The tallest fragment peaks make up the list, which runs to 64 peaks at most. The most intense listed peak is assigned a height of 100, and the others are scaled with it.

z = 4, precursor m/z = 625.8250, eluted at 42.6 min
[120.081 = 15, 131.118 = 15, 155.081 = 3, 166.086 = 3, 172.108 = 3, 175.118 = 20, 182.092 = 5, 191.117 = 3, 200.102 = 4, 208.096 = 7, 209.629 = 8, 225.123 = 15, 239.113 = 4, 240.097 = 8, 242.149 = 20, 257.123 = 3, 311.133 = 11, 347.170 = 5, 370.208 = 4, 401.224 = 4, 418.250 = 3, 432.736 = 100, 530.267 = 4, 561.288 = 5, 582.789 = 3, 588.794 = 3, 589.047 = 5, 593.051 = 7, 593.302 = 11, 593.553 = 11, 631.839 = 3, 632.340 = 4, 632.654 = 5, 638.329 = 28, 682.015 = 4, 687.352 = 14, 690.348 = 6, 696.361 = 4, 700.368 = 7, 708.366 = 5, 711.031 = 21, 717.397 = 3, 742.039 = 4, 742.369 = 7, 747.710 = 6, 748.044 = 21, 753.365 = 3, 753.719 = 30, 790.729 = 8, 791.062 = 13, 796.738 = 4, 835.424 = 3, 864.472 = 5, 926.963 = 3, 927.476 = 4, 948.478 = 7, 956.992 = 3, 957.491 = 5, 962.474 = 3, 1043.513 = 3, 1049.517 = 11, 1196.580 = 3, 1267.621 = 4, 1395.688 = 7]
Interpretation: IQQAFPMHREIAVDFGLESRR (99%)
Modified residues: none | Formula: C110H174N34O31S | Theoretical neutral mass: 2499.2805 Da | Cleavages seen: 10 of 20 | Protein match: tRNA (adenine(37)-N6)-methyltransferase (TRMO, Q9BU70) | Location: 240-260 | Organism: Homo sapiens
Annotated peaks:
- 120.081: imm(F)
- 172.108: int(QA-CO)
- 175.118: y1+
- 200.102: int(QA)
- 209.629: y3++
- 225.123: b2-NH3+
- 242.149: b2+
- 257.123: int(QQ)
- 347.170: int(QAF)
- 370.208: b3+
- 401.224: y3-NH3+
- 418.250: y3+
- 432.736: y7++
- 530.267: y4-NH3+
- 631.839: y11++
- 632.340: y11++ isotope
- 638.329: y16+++
- 687.352: y17+++
- 696.361: y12++
- 700.368: y6-NH3+
- 711.031: y18+++
- 717.397: y6+
- 753.719: y19+++
- 864.472: y7+
- 948.478: y16-NH3++
- 956.992: y16++
- 957.491: y16++ isotope
- 962.474: y8-NH3+

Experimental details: The biological material was derived from Homo sapiens. Digestion protease: trypsin. Tandem mass spectra were obtained by HCD.